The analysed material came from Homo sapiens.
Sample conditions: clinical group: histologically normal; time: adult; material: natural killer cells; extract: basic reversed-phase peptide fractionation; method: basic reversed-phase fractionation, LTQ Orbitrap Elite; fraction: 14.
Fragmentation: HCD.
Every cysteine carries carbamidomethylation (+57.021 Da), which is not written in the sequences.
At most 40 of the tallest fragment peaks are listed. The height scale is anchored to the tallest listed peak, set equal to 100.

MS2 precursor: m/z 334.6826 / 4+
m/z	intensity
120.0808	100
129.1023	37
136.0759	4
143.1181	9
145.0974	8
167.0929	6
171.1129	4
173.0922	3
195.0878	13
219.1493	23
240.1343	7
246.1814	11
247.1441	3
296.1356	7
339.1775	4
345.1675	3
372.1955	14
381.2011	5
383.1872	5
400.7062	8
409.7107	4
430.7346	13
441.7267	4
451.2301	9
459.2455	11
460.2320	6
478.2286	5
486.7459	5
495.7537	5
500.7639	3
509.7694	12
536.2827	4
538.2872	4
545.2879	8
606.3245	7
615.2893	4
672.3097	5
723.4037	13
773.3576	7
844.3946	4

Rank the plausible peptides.
FVATGHGKYEKV
Probability correct: 0.99

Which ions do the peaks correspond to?
120.0808  imm. F
136.0759  imm. Y
143.1181  int VA-28
145.0974  int AT-28
167.0929  int GH-28
171.1129  int VA
173.0922  int AT
195.0878  int GH
219.1493  a2
246.1814  y2
247.1441  b2
296.1356  int TGH
430.7346  y7^2+
459.2455  y8^2+
478.2286  int GKYE
500.7639  y9-18^2+
509.7694  y9^2+
536.2827  y10-18^2+
538.2872  y4
545.2879  y10^2+
723.4037  y6

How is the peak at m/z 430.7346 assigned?
The peak at m/z 430.7346 is assigned to y7^2+, which represents the last 7 residues (HGKYEKV), charge 2+.

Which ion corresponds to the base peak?
m/z 120.0808, ion imm. F, the immonium ion of phenylalanine.

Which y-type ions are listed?
y2, y4, y6, y7, y8, y9 and y10.

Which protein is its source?
Lymphocyte-specific protein 1 (LSP1, P33241), residues 320 to 331.